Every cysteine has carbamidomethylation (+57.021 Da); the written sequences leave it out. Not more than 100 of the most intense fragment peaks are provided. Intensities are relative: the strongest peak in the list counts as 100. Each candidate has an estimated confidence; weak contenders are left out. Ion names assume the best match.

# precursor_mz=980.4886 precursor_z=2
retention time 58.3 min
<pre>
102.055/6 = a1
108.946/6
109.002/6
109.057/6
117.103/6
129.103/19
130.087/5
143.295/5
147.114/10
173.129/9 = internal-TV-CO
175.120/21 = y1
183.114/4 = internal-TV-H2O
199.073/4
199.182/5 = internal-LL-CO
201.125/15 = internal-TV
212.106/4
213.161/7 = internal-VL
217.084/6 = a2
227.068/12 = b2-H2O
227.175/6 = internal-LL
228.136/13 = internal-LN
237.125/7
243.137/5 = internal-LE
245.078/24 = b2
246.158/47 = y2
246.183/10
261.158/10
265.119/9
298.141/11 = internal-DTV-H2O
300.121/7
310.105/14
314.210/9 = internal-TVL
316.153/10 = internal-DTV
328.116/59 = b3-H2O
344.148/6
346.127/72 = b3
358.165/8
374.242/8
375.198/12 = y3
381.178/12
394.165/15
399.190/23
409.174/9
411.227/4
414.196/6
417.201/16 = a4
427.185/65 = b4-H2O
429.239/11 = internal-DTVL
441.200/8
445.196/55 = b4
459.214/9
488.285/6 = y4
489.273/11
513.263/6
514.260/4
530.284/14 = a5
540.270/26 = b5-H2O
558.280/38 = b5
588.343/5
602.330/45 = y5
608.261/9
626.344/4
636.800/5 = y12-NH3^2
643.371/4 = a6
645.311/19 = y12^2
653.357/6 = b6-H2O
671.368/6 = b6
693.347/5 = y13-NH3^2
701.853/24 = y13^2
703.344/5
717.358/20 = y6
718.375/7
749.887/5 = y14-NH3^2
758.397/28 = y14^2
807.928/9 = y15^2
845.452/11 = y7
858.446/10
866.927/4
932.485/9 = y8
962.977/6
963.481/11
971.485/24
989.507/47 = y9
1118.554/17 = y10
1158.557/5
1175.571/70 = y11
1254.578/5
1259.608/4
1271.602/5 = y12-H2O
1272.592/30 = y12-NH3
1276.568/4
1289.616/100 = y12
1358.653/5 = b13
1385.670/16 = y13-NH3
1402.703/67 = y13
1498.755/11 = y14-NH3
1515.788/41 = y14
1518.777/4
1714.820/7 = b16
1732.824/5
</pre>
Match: EDTVLLNGEGSKDNLEAR (prob. 99%)
Modifications: none
Chemical formula: C80H134N24O33
Theoretical neutral mass: 1958.9545 Da
Mass error: +4.1 ppm
Share of listed intensity explained: 76%
Bond coverage: 16 of 17
Source protein: Heat shock protein 60, mitochondrial (HSP60, O74261)
Taxon: Candida albicans
Observed mass: 1958.963 Da

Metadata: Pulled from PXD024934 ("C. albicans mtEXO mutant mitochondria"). In terms of species, the sample is from Candida albicans. The sample: material: isolated mitochondria; extract: FASP trypsin digest. For digestion, trypsin was used. The mass spectrometer used was LTQ Orbitrap Elite, with HCD as the fragmentation method.